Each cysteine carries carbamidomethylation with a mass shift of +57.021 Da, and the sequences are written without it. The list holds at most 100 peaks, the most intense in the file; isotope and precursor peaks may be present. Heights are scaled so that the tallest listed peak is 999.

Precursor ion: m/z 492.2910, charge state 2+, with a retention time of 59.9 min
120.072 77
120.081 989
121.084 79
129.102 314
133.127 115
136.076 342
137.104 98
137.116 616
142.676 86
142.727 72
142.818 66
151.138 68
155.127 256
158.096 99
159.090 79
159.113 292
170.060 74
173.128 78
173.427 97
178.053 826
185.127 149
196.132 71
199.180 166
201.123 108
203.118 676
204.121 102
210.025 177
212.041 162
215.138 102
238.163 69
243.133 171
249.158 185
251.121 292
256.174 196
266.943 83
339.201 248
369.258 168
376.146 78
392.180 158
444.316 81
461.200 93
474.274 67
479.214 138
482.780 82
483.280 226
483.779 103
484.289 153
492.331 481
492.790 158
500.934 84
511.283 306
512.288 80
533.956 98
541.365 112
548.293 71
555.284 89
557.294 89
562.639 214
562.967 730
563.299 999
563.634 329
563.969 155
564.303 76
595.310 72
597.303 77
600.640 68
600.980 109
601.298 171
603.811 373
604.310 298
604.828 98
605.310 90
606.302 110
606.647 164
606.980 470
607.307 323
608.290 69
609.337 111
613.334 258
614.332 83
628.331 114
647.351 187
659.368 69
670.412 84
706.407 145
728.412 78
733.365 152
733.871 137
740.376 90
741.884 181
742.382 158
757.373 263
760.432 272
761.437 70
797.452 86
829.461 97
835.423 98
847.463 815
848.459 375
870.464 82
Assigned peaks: y1 at 155.13, y2 at 256.17, y3 at 369.26, y5 at 647.35, y6 at 760.43, y7 at 847.46, b6 at 728.41, b7 at 829.46, y1-H2O at 137.12, y2-H2O at 238.16, b5-H2O at 597.30, parent-H2O^2+ at 483.28, Y immonium at 136.08, parent-H2O^2+ 13C at 483.78, y6 13C at 761.44, y7 13C at 848.46
Best candidate: K(+8)SLYDLTK(+8) [secure]
PTMs: a heavy SILAC label on K1 and a heavy SILAC label on K8; Formula: C32[13C]12H74N6[15N]4O14; Error: +0.5 ppm; Explained intensity: 20%; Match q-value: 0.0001; Precursor neutral mass: 982.567 Da; Order taken from the database: Y4-D5

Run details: Digestion of the proteins employed trypsin. Data were collected with HCD fragmentation on Orbitrap Fusion.